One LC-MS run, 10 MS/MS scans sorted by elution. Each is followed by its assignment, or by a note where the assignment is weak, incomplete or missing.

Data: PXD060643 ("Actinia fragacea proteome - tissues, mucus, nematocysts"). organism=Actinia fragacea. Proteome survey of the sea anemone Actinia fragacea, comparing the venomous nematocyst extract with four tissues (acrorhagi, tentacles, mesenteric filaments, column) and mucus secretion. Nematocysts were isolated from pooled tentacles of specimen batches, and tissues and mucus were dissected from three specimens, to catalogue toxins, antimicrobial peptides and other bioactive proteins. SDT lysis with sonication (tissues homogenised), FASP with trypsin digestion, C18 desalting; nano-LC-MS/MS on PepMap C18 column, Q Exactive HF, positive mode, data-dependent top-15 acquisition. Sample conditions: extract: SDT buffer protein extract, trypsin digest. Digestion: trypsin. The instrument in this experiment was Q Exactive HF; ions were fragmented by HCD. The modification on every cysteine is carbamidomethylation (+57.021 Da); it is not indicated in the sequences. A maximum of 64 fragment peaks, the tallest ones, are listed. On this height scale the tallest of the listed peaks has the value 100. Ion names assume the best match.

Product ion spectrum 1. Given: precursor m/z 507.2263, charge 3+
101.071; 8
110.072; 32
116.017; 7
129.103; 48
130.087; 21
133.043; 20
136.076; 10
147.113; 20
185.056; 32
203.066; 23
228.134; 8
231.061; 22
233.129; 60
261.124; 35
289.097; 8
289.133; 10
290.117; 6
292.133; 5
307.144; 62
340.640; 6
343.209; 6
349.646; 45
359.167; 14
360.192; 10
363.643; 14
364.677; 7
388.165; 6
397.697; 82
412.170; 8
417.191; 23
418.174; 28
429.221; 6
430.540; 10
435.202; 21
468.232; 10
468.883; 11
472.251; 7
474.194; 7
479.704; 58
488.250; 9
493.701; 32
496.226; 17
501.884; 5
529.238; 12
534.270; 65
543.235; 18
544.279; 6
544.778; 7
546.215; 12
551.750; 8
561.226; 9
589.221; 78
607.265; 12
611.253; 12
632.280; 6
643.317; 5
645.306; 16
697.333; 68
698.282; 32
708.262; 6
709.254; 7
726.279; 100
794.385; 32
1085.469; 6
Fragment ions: y1 +K = 147.113; y2 +C = 307.144; y3 +Q = 435.202; y6 +YVP = 794.385; y6++ = 397.697; b6 = 726.279; b6++ = 363.643; b9 +YVP = 1085.469; b9++ = 543.235; b10++ +Q = 607.265; y1-H2O = 129.103; y1-NH3 = 130.087; y2-H2O = 289.133; y2-NH3 = 290.117; y3-H2O = 417.191; y3-NH3 = 418.174; b6-NH3 = 709.254; YVP internal = 360.192; QYVP internal = 488.250; Q immonium = 101.071; H immonium = 110.072; C(cam) immonium = 133.043; Y immonium = 136.076
Potential peptides:
1. HPEM[+15.9949]SQYVPQCK (20%)
2. HPEM[+15.9949]SQYPVQCK (10%)
3. another sequence or form (70%)

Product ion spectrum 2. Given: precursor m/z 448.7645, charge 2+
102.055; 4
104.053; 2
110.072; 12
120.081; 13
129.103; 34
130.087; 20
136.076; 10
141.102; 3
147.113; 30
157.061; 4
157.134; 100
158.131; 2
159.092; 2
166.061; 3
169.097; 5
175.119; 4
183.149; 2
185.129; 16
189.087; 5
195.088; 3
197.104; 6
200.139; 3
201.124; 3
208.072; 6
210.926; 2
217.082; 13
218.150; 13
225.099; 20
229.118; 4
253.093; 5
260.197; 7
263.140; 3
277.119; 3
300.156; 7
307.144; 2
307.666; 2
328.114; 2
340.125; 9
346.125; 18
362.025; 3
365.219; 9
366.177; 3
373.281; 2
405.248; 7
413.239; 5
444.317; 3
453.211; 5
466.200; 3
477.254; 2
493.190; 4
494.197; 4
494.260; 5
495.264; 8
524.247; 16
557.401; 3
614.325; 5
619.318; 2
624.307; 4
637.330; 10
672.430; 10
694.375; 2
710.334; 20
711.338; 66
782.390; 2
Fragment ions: y1 +K = 147.113; y2 +I = 260.197; y3 +L = 373.281; b2 +DL = 229.118; b3 +A = 300.156; b5 +HS = 524.247; b6 +L = 637.330; y1-H2O = 129.103; y1-NH3 = 130.087; b6-H2O = 619.318; a2 = 201.124; H immonium = 110.072
Potential peptides:
1. DLAHSLIK (55%)
2. another sequence or form (45%)

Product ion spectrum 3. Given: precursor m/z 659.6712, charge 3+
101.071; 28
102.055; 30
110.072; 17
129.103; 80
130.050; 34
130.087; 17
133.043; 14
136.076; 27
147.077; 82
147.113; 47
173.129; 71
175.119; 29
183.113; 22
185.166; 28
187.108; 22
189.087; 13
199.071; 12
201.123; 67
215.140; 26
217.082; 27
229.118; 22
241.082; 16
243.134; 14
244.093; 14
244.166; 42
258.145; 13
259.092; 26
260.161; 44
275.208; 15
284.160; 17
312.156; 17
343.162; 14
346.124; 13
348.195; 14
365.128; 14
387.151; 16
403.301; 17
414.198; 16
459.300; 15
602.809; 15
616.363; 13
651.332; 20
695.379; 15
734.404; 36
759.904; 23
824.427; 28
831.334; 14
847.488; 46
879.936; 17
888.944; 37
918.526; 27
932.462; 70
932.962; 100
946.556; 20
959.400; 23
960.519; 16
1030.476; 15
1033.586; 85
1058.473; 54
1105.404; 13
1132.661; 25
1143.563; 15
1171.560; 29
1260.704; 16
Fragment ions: none made
Potential peptides: none found

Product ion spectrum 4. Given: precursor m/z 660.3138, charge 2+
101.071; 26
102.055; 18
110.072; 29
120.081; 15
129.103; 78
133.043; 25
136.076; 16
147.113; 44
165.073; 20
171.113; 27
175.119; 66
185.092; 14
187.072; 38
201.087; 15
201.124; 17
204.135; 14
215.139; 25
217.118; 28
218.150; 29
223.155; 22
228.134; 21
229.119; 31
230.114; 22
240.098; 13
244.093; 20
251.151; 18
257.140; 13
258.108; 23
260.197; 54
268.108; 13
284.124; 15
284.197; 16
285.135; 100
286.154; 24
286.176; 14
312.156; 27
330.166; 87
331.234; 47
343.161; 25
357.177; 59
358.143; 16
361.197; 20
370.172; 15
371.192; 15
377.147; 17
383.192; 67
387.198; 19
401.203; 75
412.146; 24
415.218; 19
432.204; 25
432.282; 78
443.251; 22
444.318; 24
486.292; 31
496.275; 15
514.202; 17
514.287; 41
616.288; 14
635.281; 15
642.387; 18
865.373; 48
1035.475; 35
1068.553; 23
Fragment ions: none made
Potential peptides: no peptide assigned

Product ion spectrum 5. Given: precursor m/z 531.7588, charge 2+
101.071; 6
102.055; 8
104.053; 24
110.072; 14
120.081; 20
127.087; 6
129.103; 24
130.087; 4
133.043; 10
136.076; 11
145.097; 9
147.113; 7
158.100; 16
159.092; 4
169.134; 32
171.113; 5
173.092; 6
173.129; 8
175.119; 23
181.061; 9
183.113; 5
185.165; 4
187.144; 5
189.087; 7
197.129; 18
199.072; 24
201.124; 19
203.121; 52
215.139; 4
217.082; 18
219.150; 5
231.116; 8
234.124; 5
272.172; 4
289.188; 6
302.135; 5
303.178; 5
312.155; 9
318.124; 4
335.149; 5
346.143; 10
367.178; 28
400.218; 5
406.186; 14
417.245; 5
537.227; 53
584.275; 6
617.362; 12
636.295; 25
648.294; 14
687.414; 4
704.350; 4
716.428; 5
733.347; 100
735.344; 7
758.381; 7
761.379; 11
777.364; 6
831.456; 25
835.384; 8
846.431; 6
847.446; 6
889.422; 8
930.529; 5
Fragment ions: none made
Potential peptides: unknown

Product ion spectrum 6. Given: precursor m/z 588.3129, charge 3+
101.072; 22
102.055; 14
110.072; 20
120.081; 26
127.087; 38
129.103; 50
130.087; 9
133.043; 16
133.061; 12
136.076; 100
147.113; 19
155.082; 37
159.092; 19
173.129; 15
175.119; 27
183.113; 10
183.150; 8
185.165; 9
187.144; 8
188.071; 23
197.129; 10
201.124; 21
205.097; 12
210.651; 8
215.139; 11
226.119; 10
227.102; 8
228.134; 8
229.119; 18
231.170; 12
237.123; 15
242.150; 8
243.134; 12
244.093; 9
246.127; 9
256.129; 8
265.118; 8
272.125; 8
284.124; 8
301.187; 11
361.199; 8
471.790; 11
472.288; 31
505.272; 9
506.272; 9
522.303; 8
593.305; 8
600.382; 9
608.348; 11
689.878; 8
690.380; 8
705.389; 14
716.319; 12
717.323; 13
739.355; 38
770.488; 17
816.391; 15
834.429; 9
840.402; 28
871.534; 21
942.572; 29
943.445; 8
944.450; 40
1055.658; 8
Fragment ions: none made
Potential peptides: no peptide assigned

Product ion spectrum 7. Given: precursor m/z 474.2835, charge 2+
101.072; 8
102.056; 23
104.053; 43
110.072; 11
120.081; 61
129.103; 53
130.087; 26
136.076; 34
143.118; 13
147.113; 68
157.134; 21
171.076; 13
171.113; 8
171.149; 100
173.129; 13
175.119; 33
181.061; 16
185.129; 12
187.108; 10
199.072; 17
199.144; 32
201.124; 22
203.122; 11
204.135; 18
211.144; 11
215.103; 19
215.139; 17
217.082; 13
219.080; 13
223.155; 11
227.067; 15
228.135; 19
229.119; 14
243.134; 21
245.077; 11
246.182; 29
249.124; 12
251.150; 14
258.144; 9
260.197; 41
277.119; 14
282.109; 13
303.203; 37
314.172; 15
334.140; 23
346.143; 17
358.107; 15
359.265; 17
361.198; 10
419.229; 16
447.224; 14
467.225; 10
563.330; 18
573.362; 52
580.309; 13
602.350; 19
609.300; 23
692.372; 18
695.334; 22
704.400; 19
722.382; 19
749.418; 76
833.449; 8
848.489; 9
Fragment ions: y1 +K = 147.113; y2 +G = 204.135; y3 +V = 303.203; y6 +EGI = 602.350; y7 +F = 749.418; y8 +V = 848.489; b2 +VV = 199.144; y1-H2O = 129.103; y1-NH3 = 130.087; y2-NH3 = 187.108; a2 = 171.149; FEG internal = 334.140; FEGI internal = 447.224; E immonium = 102.056; F immonium = 120.081
Potential peptides:
1. VVFEGIVGK (90%)

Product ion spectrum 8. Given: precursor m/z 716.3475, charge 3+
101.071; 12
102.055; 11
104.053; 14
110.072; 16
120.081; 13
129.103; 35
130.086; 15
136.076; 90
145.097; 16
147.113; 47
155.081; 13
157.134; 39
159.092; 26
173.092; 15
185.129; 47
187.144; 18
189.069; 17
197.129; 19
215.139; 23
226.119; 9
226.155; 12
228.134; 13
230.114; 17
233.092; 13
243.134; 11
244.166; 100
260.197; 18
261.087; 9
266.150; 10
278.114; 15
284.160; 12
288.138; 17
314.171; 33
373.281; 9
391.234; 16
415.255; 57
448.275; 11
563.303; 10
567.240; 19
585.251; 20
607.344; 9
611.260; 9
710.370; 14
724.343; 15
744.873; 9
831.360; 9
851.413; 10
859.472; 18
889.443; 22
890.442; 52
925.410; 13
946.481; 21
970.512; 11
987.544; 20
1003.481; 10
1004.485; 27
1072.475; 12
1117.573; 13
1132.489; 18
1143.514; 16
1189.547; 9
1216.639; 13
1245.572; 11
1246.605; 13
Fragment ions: none made
Potential peptides: unidentified

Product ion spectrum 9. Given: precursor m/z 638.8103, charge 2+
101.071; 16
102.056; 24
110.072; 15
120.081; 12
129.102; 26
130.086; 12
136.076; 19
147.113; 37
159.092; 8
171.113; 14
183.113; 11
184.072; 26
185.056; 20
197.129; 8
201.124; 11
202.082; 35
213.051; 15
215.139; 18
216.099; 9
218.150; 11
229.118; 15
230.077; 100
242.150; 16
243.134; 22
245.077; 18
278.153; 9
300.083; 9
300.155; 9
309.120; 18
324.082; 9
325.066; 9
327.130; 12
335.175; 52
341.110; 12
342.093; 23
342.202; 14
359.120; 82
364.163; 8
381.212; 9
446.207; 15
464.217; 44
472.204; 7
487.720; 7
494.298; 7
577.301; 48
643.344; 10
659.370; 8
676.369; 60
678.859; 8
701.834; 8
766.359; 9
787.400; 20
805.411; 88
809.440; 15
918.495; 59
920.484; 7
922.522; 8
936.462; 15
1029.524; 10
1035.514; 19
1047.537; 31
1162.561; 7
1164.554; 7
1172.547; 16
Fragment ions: none made
Potential peptides: no reliable match

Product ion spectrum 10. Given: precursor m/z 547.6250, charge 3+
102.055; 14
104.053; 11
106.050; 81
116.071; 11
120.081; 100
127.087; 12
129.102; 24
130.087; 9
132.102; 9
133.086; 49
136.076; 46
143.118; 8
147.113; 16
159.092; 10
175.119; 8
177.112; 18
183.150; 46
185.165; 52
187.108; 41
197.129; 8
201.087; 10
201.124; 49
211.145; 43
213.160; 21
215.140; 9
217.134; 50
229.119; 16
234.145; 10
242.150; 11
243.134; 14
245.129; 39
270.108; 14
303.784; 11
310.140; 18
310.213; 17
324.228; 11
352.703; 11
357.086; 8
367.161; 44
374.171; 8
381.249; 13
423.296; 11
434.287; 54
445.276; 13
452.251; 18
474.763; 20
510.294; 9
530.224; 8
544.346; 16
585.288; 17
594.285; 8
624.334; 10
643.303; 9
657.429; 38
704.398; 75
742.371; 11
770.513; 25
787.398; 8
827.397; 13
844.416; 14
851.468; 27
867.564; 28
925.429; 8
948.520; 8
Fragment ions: none made
Potential peptides: none found
A peptide near this m/z would explain some peaks: DLPLLVLANK (2+), giving y1 = 147.113; b2 = 229.119; y4 = 445.276; y5 = 544.346; y6 = 657.429; y7 = 770.513; y8 = 867.564